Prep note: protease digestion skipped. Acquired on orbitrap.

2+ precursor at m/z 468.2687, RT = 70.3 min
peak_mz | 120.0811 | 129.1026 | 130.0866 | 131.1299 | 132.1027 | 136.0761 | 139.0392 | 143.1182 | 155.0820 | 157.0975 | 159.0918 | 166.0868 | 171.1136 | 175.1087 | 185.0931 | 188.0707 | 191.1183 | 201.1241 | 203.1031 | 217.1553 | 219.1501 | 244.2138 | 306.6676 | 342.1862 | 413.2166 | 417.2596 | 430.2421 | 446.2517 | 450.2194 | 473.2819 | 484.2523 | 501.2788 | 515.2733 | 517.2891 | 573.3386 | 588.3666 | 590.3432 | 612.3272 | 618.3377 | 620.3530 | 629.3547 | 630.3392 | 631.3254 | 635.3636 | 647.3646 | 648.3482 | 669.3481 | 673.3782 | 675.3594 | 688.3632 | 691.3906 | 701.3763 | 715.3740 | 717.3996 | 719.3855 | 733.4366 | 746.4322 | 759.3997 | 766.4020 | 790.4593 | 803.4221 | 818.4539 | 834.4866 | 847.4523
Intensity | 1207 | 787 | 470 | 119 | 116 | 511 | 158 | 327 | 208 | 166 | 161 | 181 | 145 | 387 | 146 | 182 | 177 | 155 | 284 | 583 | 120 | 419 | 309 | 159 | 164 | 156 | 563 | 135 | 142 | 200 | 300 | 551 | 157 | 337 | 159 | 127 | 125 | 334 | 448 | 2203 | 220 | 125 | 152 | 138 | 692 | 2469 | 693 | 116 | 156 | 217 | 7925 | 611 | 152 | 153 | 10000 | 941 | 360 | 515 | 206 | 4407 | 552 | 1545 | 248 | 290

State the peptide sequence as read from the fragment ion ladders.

The precursor has m/z 468.2687 and charge 2+, which gives a neutral mass of 934.523 Da.

y fragments, read from the C-terminus, starting with one water and one proton (19.018):
y2 217.1553: +198.1375 = maybe V + V
y 733.4366: +516.2813 = unidentified residues
y 834.4866: +101.0500 = T
End of the y ladder to MH+: 101.04 = T

From the N-terminus, the b series, with one proton (1.007) as its origin:
b2 203.1031: +202.0958 = a gap (could be A + M, or C + V, or T + T, in either order)
b4 430.2421: +227.1390 = a gap (could be A + R, or L/I + N, or Q + V, in either order)
b5 501.2788: +71.0367 = A
b6 648.3482: +147.0694 = F
b7 719.3855: +71.0373 = A
b8 818.4539: +99.0684 = V
Subtracting water and the last b ion from MH+: 99.07 = V

Reading, N- to C-terminus: TT{227.1390}AFAVV (unresolved stretches are given as masses).

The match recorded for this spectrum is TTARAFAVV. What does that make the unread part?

- AR: calculated 227.138, observed 227.1390
The whole peptide comes to 934.524 Da, against 934.523 measured.

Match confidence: 0.99
Assignments: Imm-F (120.08), int. AV-CO (143.12), int. AV (171.11), a2 (175.11), b2-H2O (185.09), b2 (203.10), y2 (217.16), b4-NH3 (413.22), b4 (430.24), int. ARAF (446.25), a5 (473.28), b5-NH3 (484.25), b5 (501.28), a6 (620.35), b6-H2O (630.34), b6-NH3 (631.33), b6 (648.35), a7 (691.39), b7-H2O (701.38), b7 (719.39), y7 (733.44), a8 (790.46), b8 (818.45), y8 (834.49)